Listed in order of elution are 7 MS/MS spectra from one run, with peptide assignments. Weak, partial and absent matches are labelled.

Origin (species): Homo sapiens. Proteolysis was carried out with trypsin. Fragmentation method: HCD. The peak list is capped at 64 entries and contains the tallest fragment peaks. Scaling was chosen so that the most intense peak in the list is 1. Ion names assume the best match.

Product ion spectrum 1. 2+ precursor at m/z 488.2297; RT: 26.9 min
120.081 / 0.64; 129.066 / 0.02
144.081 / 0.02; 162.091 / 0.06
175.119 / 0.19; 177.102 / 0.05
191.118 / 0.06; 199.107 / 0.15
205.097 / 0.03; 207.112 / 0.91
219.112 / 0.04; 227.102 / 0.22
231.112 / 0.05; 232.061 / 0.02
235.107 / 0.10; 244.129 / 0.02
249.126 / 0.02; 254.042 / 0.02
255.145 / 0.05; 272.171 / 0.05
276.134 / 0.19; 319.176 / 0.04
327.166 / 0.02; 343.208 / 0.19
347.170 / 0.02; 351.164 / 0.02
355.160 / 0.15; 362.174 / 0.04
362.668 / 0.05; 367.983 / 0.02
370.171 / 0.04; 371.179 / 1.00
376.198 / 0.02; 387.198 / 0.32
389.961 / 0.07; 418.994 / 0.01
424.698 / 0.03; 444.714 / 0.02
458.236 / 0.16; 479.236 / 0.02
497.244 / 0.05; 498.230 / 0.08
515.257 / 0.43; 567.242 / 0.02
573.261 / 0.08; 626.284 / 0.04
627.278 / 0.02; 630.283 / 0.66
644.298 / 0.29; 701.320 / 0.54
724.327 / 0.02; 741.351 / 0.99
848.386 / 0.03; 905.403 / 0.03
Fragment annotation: y1 +R at 175.119, y3 +PD at 387.198, y4 +Q at 515.257, y5 +E at 644.298, y6 +P at 741.351, y6 2+ at 371.179, y7 2+ +F at 444.714, b2 +SF at 235.107, y3-NH3 at 370.171, y4-H2O at 497.244, y4-NH3 at 498.230, y4-H2O 2+ at 249.126, y5-H2O at 626.284, y5-NH3 at 627.278, y6-NH3 at 724.327, y6-H2O 2+ at 362.174, y6-NH3 2+ at 362.668, a2 at 207.112, PE-CO internal at 199.107, PE internal at 227.102, PEQ internal at 355.160, PEQPD internal at 567.242, immonium F at 120.081
Plausible peptides:
  SFPEQPDR	high, 98%
Formula: C42H62N12O15 | Error: -0.9 ppm | Backbone bonds with an ion: 6 of 7

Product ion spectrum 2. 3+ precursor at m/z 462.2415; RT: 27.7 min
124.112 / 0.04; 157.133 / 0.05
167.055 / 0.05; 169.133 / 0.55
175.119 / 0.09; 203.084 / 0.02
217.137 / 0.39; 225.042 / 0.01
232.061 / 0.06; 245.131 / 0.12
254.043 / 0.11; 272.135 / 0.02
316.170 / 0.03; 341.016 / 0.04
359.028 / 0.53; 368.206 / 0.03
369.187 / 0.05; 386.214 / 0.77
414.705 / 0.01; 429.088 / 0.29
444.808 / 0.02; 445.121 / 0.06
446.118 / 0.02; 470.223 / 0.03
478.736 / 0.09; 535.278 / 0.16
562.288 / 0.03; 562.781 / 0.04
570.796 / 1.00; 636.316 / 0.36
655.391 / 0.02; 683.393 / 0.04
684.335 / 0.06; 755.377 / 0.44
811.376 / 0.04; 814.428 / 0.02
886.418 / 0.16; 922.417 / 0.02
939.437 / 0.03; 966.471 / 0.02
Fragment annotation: y1 +R at 175.119, y3 +PN at 386.214, y7 2+ at 414.705, y8 2+ +Q at 478.736, y9 2+ +I at 535.278, y10 2+ +A at 570.796, y11 2+ +M at 636.316, b2 +LM at 245.131, b3 +A at 316.170, y2-NH3 at 272.135, y3-H2O at 368.206, y3-NH3 at 369.187, y7-NH3 at 811.376, y8-NH3 at 939.437, y8-NH3 2+ at 470.223, y10-NH3 2+ at 562.288, a2 at 217.137, MA internal at 203.084
Plausible peptides:
  LMAIQNGRDPNR	high, 99%
Formula: C56H97N21O18S | Error: -1.0 ppm | Backbone bonds with an ion: 7 of 11

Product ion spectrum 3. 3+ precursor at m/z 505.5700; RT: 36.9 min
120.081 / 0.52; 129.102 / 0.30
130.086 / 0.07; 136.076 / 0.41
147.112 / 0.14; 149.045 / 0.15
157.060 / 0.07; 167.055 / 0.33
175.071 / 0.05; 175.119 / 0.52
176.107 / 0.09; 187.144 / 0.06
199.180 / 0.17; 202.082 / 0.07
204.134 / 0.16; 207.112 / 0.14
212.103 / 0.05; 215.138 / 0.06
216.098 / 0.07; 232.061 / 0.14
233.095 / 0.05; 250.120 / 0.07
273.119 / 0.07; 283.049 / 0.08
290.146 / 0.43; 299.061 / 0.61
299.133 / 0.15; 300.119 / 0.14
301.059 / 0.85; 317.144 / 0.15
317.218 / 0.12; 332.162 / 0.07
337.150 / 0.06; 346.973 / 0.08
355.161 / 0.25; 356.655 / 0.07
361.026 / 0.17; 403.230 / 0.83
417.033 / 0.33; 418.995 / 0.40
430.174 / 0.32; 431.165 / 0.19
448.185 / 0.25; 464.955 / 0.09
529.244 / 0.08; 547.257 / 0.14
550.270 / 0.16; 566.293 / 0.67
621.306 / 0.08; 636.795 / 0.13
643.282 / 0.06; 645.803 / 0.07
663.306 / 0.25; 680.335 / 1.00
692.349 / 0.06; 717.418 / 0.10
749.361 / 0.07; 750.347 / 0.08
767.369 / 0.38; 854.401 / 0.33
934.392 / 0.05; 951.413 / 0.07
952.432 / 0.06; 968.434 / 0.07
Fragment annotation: y1 +R at 175.119, y2 +D at 290.146, y3 +L at 403.230, y4 +Y at 566.293, y5 +N at 680.335, y6 +S at 767.369, y7 +S at 854.401, y8 +N at 968.434, b2 +QS at 216.098, b3 +T at 317.144, b4 +M at 448.185, b5 +V at 547.257, y2-NH3 at 273.119, y5-NH3 at 663.306, y5-NH3 2+ at 332.162, y6-H2O at 749.361, y6-NH3 at 750.347, y8-NH3 at 951.413, b3-H2O at 299.133, b3-NH3 at 300.119, b4-H2O at 430.174, b5-H2O at 529.244, b6-H2O at 643.282, SS-H2O internal at 157.060, SS internal at 175.071, NS internal at 202.082, TM internal at 233.095, immonium Y at 136.076
Plausible peptides:
  QSTMVNSSNYLDR	high, 99%
Formula: C61H99N19O24S | Error: +3.3 ppm | Backbone bonds with an ion: 11 of 12

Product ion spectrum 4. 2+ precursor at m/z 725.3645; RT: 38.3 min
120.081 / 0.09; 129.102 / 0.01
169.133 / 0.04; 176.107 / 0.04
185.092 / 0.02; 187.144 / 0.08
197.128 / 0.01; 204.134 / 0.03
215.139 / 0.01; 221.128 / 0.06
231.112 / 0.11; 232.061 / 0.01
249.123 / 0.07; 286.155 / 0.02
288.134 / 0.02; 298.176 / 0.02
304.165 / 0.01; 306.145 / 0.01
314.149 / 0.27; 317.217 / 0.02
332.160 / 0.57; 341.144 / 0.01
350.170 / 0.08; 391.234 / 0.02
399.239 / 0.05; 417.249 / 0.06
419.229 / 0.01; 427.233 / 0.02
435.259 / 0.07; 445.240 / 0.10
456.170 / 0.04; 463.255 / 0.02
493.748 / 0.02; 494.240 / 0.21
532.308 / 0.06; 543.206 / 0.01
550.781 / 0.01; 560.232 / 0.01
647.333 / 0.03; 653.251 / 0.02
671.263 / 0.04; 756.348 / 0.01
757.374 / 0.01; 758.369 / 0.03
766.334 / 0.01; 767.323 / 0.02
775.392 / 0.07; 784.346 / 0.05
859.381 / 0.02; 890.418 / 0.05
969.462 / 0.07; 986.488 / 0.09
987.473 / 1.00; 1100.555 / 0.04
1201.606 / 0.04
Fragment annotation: y2 +GK at 204.134, y3 +L at 317.217, y5 +SQ at 532.308, y6 +D at 647.333, y7 +Q at 775.392, y8 +N(deam) at 890.418, y9 +P at 987.473, y9 2+ at 494.240, y10 +I at 1100.555, y10 2+ at 550.781, y11 +T at 1201.606, b2 +FT at 249.123, b3 +T at 350.170, b4 +I at 463.255, y1-H2O at 129.102, y7-NH3 at 758.369, y9-H2O at 969.462, b2-H2O at 231.112, b3-H2O at 332.160, b4-H2O at 445.240, a2 at 221.128, a4 at 435.259, TI-CO internal at 187.144, TI-H2O internal at 197.128, TI internal at 215.139, PN(deam)Q internal at 341.144, PN(deam)QD internal at 456.170, PN(deam)QDS internal at 543.206, PN(deam)QDSQ internal at 671.263, immonium F at 120.081
Plausible peptides:
  FTTIPN(deam)QDSQLGK	high, 99%
Formula: C63H100N16O23 | Error: -0.2 ppm | Backbone bonds with an ion: 9 of 12

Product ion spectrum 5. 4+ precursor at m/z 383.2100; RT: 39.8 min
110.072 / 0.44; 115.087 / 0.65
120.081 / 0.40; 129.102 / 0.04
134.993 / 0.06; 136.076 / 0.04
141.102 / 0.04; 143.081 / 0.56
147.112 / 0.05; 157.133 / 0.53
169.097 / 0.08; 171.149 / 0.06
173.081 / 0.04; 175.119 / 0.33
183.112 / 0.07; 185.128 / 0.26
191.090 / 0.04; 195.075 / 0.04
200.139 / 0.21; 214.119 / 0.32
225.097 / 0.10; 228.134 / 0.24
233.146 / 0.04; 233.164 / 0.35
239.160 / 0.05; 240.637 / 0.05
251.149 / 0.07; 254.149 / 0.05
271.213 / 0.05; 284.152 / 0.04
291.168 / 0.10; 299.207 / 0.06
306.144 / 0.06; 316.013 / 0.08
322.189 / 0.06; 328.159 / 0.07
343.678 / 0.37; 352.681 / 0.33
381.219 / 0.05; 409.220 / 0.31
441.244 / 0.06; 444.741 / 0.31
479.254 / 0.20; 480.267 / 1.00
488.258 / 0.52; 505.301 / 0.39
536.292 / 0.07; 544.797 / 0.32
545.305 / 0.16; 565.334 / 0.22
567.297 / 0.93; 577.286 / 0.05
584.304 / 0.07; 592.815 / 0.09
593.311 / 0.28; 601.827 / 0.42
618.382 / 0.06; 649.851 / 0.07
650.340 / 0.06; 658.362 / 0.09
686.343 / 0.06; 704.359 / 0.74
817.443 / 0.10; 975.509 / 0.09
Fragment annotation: y1 +R at 175.119, y4 +PAH at 480.267, y4 2+ at 240.637, y5 +S at 567.297, y5 2+ at 284.152, y6 +H at 704.359, y6 2+ at 352.681, y7 +L at 817.443, y7 2+ at 409.220, y8 2+ +A at 444.741, y9 +S at 975.509, y9 2+ at 488.258, y10 2+ +L at 544.797, b2 +AA at 143.081, b3 +A at 214.119, y6-H2O at 686.343, y6-H2O 2+ at 343.678, y9-H2O 2+ at 479.254, y10-NH3 2+ at 536.292, y11-H2O 2+ at 593.311, y12-H2O 2+ at 649.851, y12-NH3 2+ at 650.340, a2 at 115.087, PA-CO internal at 141.102, AL-CO internal at 157.133, PA internal at 169.097, AL internal at 185.128, HS internal at 225.097, LH internal at 251.149, ALH internal at 322.189, immonium H at 110.072
Plausible peptides:
  AAALN(deam)LSALHSPAHR	low, 50%
  AAALNLSALHSPAHR via the M+1 peak	low, 50%
Deamidation and a 13C precursor both add about 1 Da.

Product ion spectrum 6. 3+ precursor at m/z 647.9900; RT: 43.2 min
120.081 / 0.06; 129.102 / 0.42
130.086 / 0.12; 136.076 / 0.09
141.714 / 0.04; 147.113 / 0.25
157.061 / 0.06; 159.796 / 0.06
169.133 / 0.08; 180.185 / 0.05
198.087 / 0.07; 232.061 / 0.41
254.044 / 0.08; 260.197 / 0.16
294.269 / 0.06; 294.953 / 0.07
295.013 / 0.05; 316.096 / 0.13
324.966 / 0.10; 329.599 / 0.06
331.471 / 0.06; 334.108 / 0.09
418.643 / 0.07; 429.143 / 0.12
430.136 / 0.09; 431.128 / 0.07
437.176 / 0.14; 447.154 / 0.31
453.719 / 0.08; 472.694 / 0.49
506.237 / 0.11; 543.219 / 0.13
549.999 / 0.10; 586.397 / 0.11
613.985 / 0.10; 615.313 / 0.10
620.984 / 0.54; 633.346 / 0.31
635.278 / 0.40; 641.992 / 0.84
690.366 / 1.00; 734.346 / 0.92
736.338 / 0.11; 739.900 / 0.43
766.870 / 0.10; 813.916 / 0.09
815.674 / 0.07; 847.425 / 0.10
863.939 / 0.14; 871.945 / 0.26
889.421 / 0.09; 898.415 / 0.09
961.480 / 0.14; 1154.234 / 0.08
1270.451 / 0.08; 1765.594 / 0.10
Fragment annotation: y1 +K at 147.113, y2 +L at 260.197, y5 +RGI at 586.397, y11 2+ at 633.346, y12 2+ +N at 690.366, y13 2+ +V at 739.900, y15 2+ +TM(ox) at 863.939, y1-H2O at 129.102, y1-NH3 at 130.086, b2-H2O at 198.087, b4-NH3 at 447.154, b16-H2O 2+ at 889.421, precursor-H2O 3+ at 641.992, immonium Y at 136.076
Plausible peptides:
  QSTM(ox)VNSSNYLDRGILK	fairly high, 90%
Formula: C81H136N24O29S | Error: -7.4 ppm | Backbone bonds with an ion: 7 of 16

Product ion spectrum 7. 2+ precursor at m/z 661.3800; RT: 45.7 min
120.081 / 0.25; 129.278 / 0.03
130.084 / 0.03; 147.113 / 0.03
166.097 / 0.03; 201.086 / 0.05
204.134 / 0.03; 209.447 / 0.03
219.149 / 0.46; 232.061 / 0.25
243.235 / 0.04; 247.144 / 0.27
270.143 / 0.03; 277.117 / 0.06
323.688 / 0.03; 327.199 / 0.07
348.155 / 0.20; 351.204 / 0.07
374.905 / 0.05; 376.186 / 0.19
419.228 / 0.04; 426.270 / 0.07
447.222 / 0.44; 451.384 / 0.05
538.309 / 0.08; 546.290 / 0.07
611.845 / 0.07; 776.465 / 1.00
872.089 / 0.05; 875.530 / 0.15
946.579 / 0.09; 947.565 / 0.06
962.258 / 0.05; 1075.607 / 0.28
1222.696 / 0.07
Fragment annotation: y1 +K at 147.113, y2 +G at 204.134, y3 +F at 351.204, y7 at 776.465, y8 +V at 875.530, y9 +A at 946.579, y10 +E at 1075.607, y10 2+ at 538.309, y11 2+ +F at 611.845, b2 +VF at 247.144, b3 +E at 376.186, b4 +A at 447.222, b5 +V at 546.290, y1-NH3 at 130.084, a2 at 219.149, a4 at 419.228, EA internal at 201.086, FE internal at 277.117, PTK internal at 327.199, FEA internal at 348.155, VPTK internal at 426.270, immonium F at 120.081
Plausible peptides:
  VFEAVPTKVFGK	high, 99%
Formula: C64H100N14O16 | Error: +1.0 ppm | Backbone bonds with an ion: 8 of 11